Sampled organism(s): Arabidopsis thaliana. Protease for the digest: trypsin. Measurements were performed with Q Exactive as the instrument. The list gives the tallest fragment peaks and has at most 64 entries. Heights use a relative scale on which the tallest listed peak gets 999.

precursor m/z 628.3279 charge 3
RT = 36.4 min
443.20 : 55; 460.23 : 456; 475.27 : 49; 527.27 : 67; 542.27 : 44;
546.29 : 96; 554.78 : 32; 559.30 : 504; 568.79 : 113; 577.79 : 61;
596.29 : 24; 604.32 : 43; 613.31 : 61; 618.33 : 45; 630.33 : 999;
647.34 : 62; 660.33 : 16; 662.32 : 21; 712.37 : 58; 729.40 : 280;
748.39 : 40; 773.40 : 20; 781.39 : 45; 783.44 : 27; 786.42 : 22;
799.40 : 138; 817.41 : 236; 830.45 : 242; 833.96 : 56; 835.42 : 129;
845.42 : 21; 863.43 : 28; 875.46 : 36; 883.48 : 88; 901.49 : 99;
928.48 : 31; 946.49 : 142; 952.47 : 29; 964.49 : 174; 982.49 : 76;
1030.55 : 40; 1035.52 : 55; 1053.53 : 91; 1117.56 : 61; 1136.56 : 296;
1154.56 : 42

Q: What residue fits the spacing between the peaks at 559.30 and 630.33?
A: For a gap of 71.03, the match is alanine (A), with residue mass 71.04.

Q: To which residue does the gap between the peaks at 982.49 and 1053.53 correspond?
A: Peak-to-peak difference 71.04; matches alanine (A), residue mass 71.04.

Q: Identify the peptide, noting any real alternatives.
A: TPIYATTSFATVAVGNNR
Match probability: 99%
Other contenders: -

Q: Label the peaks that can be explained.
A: {"460.23": "y(4)", "559.30": "y(5)", "630.33": "y(6)", "729.40": "y(7)", "830.45": "y(8)", "901.49": "y(9)", "546.29": "b(5)", "647.34": "b(6)", "748.39": "b(7)", "835.42": "b(8)", "982.49": "b(9)", "1053.53": "b(10)", "1154.56": "b(11)", "443.20": "y(4)-NH3", "542.27": "y(5)-NH3", "613.31": "y(6)-NH3", "712.37": "y(7)-NH3", "883.48": "y(9)-H2O", "1030.55": "y(10)-H2O", "1117.56": "y(11)-H2O", "660.33": "y(13)-H2O++", "817.41": "b(8)-H2O", "964.49": "b(9)-H2O", "1035.52": "b(10)-H2O", "1136.56": "b(11)-H2O"}